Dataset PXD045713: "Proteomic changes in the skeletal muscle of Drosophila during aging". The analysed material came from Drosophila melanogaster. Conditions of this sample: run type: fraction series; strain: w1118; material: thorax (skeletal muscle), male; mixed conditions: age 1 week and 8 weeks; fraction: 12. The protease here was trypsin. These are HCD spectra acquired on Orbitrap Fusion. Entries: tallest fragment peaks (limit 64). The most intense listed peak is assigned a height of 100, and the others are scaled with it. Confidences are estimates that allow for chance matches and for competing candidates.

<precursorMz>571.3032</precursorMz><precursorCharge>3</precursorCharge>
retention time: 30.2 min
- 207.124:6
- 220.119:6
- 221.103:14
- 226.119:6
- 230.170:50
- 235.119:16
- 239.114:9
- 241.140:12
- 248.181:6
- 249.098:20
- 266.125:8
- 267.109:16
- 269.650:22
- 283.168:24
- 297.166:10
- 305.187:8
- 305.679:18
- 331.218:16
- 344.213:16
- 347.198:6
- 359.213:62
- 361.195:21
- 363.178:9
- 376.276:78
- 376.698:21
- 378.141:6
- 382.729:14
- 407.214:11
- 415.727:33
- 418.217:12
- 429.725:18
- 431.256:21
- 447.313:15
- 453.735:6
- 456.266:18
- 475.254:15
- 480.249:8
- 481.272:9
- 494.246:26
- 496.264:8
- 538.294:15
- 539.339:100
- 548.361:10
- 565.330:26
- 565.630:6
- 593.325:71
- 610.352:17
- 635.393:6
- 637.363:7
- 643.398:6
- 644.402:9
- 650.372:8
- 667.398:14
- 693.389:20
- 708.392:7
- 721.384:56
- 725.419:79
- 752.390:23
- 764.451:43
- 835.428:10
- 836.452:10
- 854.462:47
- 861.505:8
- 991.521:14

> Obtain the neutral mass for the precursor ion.
First m/z − 1.00728, then × 3: 1710.888 Da.

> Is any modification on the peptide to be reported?
Yes: a TMT 6/10/11-plex tag on the N-terminus and a TMT 6/10/11-plex tag on K9.

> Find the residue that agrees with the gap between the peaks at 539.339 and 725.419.
Observed difference: 186.080. Matching residue: tryptophan (W). Residue mass: 186.079.

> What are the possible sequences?
[TMT6plex]-EPHQHEWYK[TMT6plex]
Assignment confidence: 99%

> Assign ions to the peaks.
y1 = 376.276, y2 = 539.339, y3 = 725.419, y4 = 854.462, y5 = 991.521, y5++ = 496.264, b1 = 359.213, b2 = 456.266, b3 = 593.325, b3++ = 297.166, b4 = 721.384, b4++ = 361.195, b5++ = 429.725, b6++ = 494.246, y3-NH3 = 708.392, y4-H2O = 836.452, a1 = 331.218, a3 = 565.330, a4 = 693.389, precursor-NH3+++ = 565.630, internal PH-CO = 207.124, internal PH = 235.119, internal HE-CO = 239.114, internal HE-H2O = 249.098, internal HQ = 266.125, internal HE = 267.109, internal PHQ = 363.178, intact tag = 230.170

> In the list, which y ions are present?
y1, y2, y3, y4 and y5.

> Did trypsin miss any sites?
Zero missed sites.